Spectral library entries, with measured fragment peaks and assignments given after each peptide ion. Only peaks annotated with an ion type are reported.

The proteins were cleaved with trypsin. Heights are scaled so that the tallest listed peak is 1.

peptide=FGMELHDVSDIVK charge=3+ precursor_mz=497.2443
246.177  0.02 [y2+]
261.090  0.02 [internal ME]
318.109  0.03 [internal GME]
359.261  0.06 [y3+]
366.176  0.03 [internal LHD]
415.679  0.02 [b7++]
429.216  0.03 [y11+++]
491.575  0.02 [p-NH3+++]
495.217  0.03 [internal ELHD]
561.319  0.08 [y5+]
566.239  0.03 [b10++]
643.321  0.26 [y11++]
660.388  0.04 [y6+]
775.412  0.20 [y7+]
912.473  0.16 [y8+]
1154.592  0.14 [y10+]
1342.654  1.00 [y12+]
1489.714  0.26 [p+]
Probability correct: 99%

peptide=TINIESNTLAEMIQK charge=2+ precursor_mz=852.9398
258.140  0.21 [y2-NH3+]
329.175  0.85 [b3+]
388.250  0.19 [y3+]
414.267  0.54 [a4+]
424.248  0.15 [b4-H2O+]
442.260  0.92 [b4+]
444.204  0.14 [internal NIES]
519.291  0.28 [y4+]
553.296  0.26 [b5-H2O+]
648.331  0.52 [y5+]
658.333  0.26 [b6+]
719.369  0.71 [y6+]
754.362  0.42 [b7-H2O+]
772.373  0.45 [b7+]
843.929  0.25 [p-H2O++]
933.502  0.19 [y8+]
1472.735  0.54 [y13-H2O+]
1490.734  1.00 [y13+]
Probability correct: 99%